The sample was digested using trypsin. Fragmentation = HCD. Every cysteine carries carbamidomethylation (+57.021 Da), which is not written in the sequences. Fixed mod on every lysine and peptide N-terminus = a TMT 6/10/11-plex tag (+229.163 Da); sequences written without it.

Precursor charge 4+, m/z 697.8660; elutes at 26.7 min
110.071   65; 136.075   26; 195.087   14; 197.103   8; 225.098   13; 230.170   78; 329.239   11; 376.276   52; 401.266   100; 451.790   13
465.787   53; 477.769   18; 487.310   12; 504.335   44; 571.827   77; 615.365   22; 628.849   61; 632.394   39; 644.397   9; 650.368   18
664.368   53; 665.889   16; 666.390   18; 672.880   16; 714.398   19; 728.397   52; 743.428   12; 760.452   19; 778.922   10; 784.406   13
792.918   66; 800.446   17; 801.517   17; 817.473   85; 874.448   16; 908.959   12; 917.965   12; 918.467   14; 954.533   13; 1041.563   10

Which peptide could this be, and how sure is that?
VKDEPDNAQEYSHGQQQK (confidence 99%)

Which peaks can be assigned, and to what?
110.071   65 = imm(H); 136.075   26 = imm(Y); 195.087   14 = int(HG); 197.103   8 = int(SH-CO); 225.098   13 = int(SH); 230.170   78 = cleaved tag; 329.239   11 = b1; 376.276   52 = y1; 401.266   100 = b3++; 451.790   13 = ?
465.787   53 = b4++; 477.769   18 = y6++; 487.310   12 = y2-NH3; 504.335   44 = y2; 571.827   77 = b6++; 615.365   22 = y3-NH3; 628.849   61 = b7++; 632.394   39 = y3; 644.397   9 = ?; 650.368   18 = ?
664.368   53 = b8++; 665.889   16 = ?; 666.390   18 = ?; 672.880   16 = ?; 714.398   19 = ?; 728.397   52 = b9++; 743.428   12 = y4-NH3; 760.452   19 = y4; 778.922   10 = ?; 784.406   13 = b10-NH3++
792.918   66 = b10++; 800.446   17 = y5-NH3; 801.517   17 = b3; 817.473   85 = y5; 874.448   16 = b11++; 908.959   12 = b12-H2O++; 917.965   12 = b12++; 918.467   14 = b12++ M+1; 954.533   13 = y6; 1041.563   10 = y7

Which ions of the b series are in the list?
b1, b3, b4, b6, b7, b8, b9, b10, b11 and b12.